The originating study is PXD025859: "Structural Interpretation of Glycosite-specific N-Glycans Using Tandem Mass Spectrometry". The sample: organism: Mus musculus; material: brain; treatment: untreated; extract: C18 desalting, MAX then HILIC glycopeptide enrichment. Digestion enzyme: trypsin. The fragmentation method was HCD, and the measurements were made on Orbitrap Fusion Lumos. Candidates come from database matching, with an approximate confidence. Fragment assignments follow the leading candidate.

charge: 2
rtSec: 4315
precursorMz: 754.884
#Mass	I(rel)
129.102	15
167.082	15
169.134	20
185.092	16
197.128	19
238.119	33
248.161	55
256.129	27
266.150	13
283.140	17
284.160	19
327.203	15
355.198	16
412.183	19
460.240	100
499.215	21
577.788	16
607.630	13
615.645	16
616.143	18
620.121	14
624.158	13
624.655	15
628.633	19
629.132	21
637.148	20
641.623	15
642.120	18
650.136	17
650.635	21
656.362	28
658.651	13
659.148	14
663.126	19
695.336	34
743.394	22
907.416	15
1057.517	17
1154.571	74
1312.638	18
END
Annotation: 248.161 -> y_2 +TK; 460.240 -> y_4 +PD; 656.362 -> y_6 +PV; 743.394 -> y_7 +S; 1057.517 -> y_10 +GQE; 1154.571 -> y_11 +P; 577.788 -> y_11^2+; 1312.638 -> y_13 +SA; 197.128 -> b_2 +VP; 284.160 -> b_3 +S; 355.198 -> b_4 +A; 129.102 -> y_1-18; 266.150 -> b_3-18; 169.134 -> a_2; 327.203 -> a_4; 167.082 -> internal PS-18; 185.092 -> internal PS; 238.119 -> internal PSA-18; 256.129 -> internal PSA; 283.140 -> internal PGQ; 412.183 -> internal PGQE; 499.215 -> internal PGQES
Candidates, best first:
1) VPSAPGQESPVPDTK (99%)
Formula: C65H105N17O24; Matched intensity: 65%; Backbone bonds with an ion: 8 of 14; From protein: Microtubule-associated protein 1A (Map1a, Q9QYR6); Neutral mass: 1507.753 Da